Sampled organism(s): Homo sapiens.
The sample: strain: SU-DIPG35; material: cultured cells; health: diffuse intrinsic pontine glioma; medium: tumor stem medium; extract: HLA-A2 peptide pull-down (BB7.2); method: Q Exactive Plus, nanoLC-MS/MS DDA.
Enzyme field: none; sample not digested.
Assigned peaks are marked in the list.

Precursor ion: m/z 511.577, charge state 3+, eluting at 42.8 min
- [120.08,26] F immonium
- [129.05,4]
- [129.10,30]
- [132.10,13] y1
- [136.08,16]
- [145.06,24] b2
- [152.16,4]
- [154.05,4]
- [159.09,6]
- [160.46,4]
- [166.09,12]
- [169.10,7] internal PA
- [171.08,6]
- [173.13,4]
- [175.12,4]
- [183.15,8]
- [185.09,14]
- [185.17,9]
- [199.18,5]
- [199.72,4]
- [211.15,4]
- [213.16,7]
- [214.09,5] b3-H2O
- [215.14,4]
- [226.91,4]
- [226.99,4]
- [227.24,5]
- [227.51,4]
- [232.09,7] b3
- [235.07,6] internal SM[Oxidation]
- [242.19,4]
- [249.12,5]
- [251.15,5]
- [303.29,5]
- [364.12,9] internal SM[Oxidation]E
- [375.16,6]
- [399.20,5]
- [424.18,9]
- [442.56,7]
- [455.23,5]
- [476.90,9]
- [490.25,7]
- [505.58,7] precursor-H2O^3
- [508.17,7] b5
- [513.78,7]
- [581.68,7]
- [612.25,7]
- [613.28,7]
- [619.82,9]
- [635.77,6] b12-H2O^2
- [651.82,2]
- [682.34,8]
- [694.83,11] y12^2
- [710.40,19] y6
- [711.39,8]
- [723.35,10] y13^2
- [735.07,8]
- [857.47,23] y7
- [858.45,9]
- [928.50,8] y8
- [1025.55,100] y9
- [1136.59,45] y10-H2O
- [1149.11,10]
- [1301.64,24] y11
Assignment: SGSM[Oxidation]EPAFHRGDLL
ID confidence: 0.99
Competing matches: none in contention
Molecular formula: C65H101N19O22S
Theoretical neutral mass: 1531.7089 Da
Share of listed intensity explained: 53%
Bond coverage: 8 of 13
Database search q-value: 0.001
Stretches of unproven order: M4-E5, H9-L13